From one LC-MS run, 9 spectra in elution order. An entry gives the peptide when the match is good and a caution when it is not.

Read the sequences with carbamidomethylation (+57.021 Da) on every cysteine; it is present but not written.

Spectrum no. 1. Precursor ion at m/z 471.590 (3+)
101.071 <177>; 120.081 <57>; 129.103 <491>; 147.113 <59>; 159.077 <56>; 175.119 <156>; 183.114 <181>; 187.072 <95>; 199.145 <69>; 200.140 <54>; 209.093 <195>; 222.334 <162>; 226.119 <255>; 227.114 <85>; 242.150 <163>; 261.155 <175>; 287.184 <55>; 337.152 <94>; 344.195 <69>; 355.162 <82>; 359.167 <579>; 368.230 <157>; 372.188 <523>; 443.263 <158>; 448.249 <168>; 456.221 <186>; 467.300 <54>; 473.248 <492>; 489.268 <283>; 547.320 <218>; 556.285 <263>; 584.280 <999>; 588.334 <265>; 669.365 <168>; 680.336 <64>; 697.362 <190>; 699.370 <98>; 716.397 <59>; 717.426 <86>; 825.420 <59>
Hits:
- SRDPQLQVVT[Formyl]NK	0.85
- something else	0.15
Matched intensity: 67% | Bonds covered: 8 of 11
Matched peaks: 147.113 y1 +K, 261.155 y2 +N, 489.268 y4 +VT[Formyl], 588.334 y5 +V, 716.397 y6 +Q, 359.167 b3 +SRD, 456.221 b4 +P, 584.280 b5 +Q, 697.362 b6 +L, 825.420 b7 +Q, 129.103 y1-H2O, 372.188 y3-H2O, 699.370 y6-NH3, 227.114 b2-NH3, 680.336 b6-NH3, 556.285 a5, 669.365 a6, 199.145 int. VV, 226.119 int. PQ, 242.150 int. QL, 101.071 immonium Q

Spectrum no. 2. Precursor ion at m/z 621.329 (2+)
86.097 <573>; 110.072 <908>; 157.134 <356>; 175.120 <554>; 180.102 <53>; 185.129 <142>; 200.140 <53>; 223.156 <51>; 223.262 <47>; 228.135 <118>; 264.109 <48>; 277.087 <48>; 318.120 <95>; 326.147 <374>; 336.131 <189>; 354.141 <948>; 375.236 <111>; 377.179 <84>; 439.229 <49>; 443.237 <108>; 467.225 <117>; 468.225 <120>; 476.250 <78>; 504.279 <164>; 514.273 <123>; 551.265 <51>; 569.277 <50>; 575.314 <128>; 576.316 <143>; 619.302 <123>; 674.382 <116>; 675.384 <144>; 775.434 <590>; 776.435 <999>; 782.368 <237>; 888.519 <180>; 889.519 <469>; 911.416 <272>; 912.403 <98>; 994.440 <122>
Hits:
- TS[Formyl]HITVVVSDR	0.35
- T[Formyl]SHITVVVSDR	0.25
- [Formyl]-TSHITVVVSDR	0.25
Matched peaks, assuming the first: 175.120 y1 +R, 377.179 y3 +SD, 476.250 y4 +V, 575.314 y5 +V, 674.382 y6 +V, 775.434 y7 +T, 888.519 y8 +I, 354.141 b3 +TS[Formyl]H, 467.225 b4 +I, 336.131 b3-H2O, 326.147 a3, 439.229 a4, 86.097 immonium L/I, 110.072 immonium H

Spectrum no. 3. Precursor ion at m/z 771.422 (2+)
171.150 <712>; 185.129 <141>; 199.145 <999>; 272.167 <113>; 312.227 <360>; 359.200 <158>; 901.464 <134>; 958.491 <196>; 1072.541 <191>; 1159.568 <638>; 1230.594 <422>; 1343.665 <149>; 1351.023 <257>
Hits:
- VVLASNGS[Formyl]QVTVSPR	0.45
- VVLASNGSQVT[Formyl]VSPR	0.35
- something else	0.20
Matched peaks, assuming the first: 272.167 y2 +PR, 359.200 y3 +S, 901.464 y8, 958.491 y9 +G, 1072.541 y10 +N, 1159.568 y11 +S, 1230.594 y12 +A, 1343.665 y13 +L, 199.145 b2 +VV, 312.227 b3 +L, 171.150 a2, 185.129 int. LA

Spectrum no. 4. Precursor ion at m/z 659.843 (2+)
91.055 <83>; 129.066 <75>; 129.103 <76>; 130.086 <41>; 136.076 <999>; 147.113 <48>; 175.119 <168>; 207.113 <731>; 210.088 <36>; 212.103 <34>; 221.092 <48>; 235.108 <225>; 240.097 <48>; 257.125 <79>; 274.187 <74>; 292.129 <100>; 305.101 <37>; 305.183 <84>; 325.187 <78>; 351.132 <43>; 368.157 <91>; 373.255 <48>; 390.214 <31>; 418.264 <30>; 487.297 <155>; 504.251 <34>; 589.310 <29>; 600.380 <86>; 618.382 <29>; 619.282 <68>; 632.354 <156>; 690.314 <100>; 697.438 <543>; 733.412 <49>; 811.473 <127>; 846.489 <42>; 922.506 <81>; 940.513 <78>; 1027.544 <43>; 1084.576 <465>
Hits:
- AYGST[Formyl]NPINVVR	0.90
Matched intensity: 76% | Bonds covered: 10 of 11
Matched peaks: 175.119 y1 +R, 274.187 y2 +V, 373.255 y3 +V, 487.297 y4 +N, 600.380 y5 +I, 697.438 y6 +P, 811.473 y7 +N, 940.513 y8 +T[Formyl], 1027.544 y9 +S, 1084.576 y10 +G, 235.108 b2 +AY, 292.129 b3 +G, 922.506 y8-H2O, 207.113 a2, 212.103 int. NP, 221.092 int. YG, 325.187 int. NPI, 136.076 immonium Y

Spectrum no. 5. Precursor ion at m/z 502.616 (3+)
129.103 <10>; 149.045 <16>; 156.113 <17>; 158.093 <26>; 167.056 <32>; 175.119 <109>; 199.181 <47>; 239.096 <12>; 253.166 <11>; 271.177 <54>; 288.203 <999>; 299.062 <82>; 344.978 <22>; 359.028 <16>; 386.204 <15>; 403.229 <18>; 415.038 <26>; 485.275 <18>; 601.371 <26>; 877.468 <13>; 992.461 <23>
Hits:
- LINKEDAVVVDLR + a sodium ion in place of a proton (+21.982 Da) (site open)	0.40
- something else	0.60
Matched peaks: 175.119 y1 +R, 288.203 y2 +L, 403.229 y3 +D, 601.371 y5 +VV, 158.093 y1-NH3, 271.177 y2-NH3, 386.204 y3-NH3, 485.275 y4-NH3, 199.181 a2

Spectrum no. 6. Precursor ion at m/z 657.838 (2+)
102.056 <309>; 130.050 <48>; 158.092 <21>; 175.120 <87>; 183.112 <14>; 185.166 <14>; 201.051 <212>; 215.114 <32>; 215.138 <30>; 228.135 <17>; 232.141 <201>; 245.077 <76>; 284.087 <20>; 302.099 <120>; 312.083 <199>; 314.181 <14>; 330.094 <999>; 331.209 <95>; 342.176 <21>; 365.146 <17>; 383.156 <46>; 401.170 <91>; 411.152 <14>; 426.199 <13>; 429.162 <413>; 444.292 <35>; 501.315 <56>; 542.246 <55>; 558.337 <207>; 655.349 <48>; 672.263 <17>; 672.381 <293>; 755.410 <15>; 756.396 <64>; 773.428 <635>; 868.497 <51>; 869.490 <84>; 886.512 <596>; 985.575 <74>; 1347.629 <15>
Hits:
- [Formyl]-GDEVLTNGGLVGR	0.85
- something else	0.15
Matched intensity: 96% | Bonds covered: 11 of 12
Matched peaks: 175.120 y1 +R, 232.141 y2 +G, 331.209 y3 +V, 444.292 y4 +L, 501.315 y5 +G, 558.337 y6 +G, 672.381 y7 +N, 773.428 y8 +T, 886.512 y9 +L, 985.575 y10 +V, 201.051 b2 +[Formyl]-GD, 330.094 b3 +E, 429.162 b4 +V, 542.246 b5 +L, 158.092 y1-NH3, 215.114 y2-NH3, 314.181 y3-NH3, 655.349 y7-NH3, 755.410 y8-H2O, 756.396 y8-NH3, 868.497 y9-H2O, 869.490 y9-NH3, 312.083 b3-H2O, 411.152 b4-H2O, 302.099 a3, 401.170 a4, 215.138 int. LT, 228.135 int. GGL, 245.077 int. DE, 342.176 int. NGGL, 102.056 immonium E

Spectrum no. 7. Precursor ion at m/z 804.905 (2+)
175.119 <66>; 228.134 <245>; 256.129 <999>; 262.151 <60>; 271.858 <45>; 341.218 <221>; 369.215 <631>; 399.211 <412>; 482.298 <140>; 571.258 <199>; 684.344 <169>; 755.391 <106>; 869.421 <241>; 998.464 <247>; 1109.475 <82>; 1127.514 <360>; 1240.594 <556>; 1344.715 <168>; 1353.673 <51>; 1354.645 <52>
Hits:
- [Formyl]-NLILEENALGDHSR	0.90
Matched intensity: 93% | Bonds covered: 11 of 13
Matched peaks: 175.119 y1 +R, 262.151 y2 +S, 399.211 y3 +H, 571.258 y5 +GD, 684.344 y6 +L, 755.391 y7 +A, 869.421 y8 +N, 998.464 y9 +E, 1127.514 y10 +E, 1240.594 y11 +L, 1353.673 y12 +I, 256.129 b2 +[Formyl]-NL, 369.215 b3 +I, 482.298 b4 +L, 228.134 a2, 341.218 a3

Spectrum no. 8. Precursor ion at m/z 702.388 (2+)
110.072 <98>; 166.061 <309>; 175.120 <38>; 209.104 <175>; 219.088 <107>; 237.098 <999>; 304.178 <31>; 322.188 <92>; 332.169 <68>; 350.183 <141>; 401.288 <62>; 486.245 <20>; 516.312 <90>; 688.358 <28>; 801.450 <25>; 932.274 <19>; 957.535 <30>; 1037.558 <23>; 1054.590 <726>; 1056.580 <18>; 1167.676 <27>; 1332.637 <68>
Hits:
- [Formyl]-HALPGVIGDDLLR	0.85
- something else	0.15
Matched intensity: 96% | Bonds covered: 9 of 12
Matched peaks: 175.120 y1 +R, 401.288 y3 +LL, 516.312 y4 +D, 688.358 y6 +GD, 801.450 y7 +I, 957.535 y9 +GV, 1054.590 y10 +P, 1167.676 y11 +L, 166.061 b1 +[Formyl]-H, 237.098 b2 +A, 350.183 b3 +L, 1037.558 y10-NH3, 219.088 b2-H2O, 332.169 b3-H2O, 486.245 b5-H2O, 209.104 a2, 322.188 a3, 110.072 immonium H

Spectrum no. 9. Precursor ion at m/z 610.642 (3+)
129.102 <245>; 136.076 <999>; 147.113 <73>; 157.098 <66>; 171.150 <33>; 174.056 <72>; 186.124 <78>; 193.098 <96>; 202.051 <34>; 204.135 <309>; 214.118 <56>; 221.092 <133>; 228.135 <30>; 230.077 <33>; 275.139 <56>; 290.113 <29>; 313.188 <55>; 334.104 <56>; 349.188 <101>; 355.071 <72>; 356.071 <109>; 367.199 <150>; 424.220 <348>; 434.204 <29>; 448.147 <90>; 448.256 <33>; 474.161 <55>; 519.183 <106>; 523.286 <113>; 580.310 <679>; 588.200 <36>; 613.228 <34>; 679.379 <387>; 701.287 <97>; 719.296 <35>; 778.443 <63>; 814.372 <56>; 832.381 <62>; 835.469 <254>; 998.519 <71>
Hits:
- LNDW[Dioxidation]ASIYGVVGVGYGK	0.85
- something else	0.15
Matched intensity: 88% | Bonds covered: 12 of 16
Matched peaks: 147.113 y1 +K, 204.135 y2 +G, 367.199 y3 +Y, 424.220 y4 +G, 523.286 y5 +V, 580.310 y6 +G, 679.379 y7 +V, 778.443 y8 +V, 835.469 y9 +G, 228.135 b2 +LN, 719.296 b6, 832.381 b7 +I, 129.102 y1-H2O, 186.124 y2-H2O, 349.188 y3-H2O, 701.287 b6-H2O, 814.372 b7-H2O, 157.098 int. GV, 193.098 int. YG-CO, 214.118 int. GVG, 221.092 int. YG, 230.077 int. ND, 290.113 int. W[Dioxidation]A, 313.188 int. GVVG, 334.104 int. DW[Dioxidation], 448.147 int. NDW[Dioxidation], 519.183 int. NDW[Dioxidation]A, 136.076 immonium Y

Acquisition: Digest: trypsin. Fragmentation was done with HCD.